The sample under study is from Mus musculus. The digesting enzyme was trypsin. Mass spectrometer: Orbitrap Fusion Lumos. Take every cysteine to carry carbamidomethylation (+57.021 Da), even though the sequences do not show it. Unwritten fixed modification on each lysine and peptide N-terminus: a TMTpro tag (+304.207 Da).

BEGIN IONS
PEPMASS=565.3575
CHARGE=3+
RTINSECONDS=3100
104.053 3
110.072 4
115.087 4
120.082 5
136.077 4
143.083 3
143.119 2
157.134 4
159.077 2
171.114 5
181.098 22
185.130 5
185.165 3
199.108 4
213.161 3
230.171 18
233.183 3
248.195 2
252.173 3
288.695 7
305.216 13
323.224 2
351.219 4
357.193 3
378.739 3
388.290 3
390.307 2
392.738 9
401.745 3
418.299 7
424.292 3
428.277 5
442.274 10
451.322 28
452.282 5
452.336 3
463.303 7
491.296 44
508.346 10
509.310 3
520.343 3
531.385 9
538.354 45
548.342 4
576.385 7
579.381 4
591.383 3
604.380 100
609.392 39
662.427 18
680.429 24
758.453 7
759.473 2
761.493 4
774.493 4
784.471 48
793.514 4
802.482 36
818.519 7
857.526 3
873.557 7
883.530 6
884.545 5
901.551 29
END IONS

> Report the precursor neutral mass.
Applying (m/z − 1.00728) × 3 yields 1693.051 Da.

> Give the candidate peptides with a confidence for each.
WLPTVIAASK, confident

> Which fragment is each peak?
mz,ion
115.09,internal AA-28
143.08,internal AA
157.13,internal IA-28
159.08,internal AS
171.11,internal PT-28
181.10,internal PT-18
185.13,internal IA
185.17,internal VI-28
199.11,internal PT
213.16,internal VI
305.22,whole tag
451.32,y1
463.30,a1
491.30,b1
520.34,y2-18
538.35,y2
576.39,a2
591.38,y3-18
604.38,b2
609.39,y3
680.43,y4
784.47,b4-18
793.51,y5
802.48,b4
873.56,a5
901.55,b5

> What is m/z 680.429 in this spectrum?
The peak at m/z 680.429 comes from y4, that is, the last 4 residues (AASK), charge 1+.